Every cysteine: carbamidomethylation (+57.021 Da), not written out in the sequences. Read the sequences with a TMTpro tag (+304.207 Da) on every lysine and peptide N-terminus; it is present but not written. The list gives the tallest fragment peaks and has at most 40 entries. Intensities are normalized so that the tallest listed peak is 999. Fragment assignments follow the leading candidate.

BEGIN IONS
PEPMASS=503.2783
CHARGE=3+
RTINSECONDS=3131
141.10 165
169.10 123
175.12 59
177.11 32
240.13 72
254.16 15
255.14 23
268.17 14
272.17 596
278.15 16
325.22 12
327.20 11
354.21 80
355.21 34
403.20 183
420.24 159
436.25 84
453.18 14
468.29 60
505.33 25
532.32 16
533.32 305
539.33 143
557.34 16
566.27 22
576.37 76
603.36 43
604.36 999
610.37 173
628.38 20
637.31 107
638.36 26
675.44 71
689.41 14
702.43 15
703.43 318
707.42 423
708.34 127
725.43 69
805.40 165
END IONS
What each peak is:
y(1)	175.12
y(2)	272.17
y(3)	453.18
y(4)	566.27
y(5)	637.31
y(6)	708.34
y(7)	805.40
y(7)^2+	403.20
b(1)	420.24
b(2)	533.32
b(3)	604.36
b(4)	703.43
y(2)-H2O	254.16
y(2)-NH3	255.14
y(3)-H3PO4	355.21
y(4)-H3PO4	468.29
y(5)-H3PO4	539.33
y(6)-H3PO4	610.37
y(7)-H3PO4	707.42
y(7)-H3PO4^2+	354.21
a(2)	505.33
a(3)	576.37
a(4)	675.44
PA-CO internal	141.10
PA internal	169.10
PAA internal	240.13
AVP internal	268.17
ID: DLAVPAALT(ph)PR
Match probability: 99%
Modified residues: phosphorylation on T9
Molecular formula: C58[13C]7H112N15[15N]2O21P
Error: -0.1 ppm
Explained intensity: 92%
Cleavages seen: 10 of 10
Protein match: Nuclear pore membrane glycoprotein 210 (NUP210, Q8TEM1)
Protein positions: 1836-1846
Protein's organism: Homo sapiens

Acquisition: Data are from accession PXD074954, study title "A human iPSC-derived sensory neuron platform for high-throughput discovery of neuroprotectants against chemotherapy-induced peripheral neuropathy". The sample was sourced from Homo sapiens. Sample conditions: run type: fraction series; extract: Fe-NTA phosphopeptide enrichment; fraction: 16. Cleaved with trypsin. Recorded with HCD fragmentation (instrument: Orbitrap Ascend).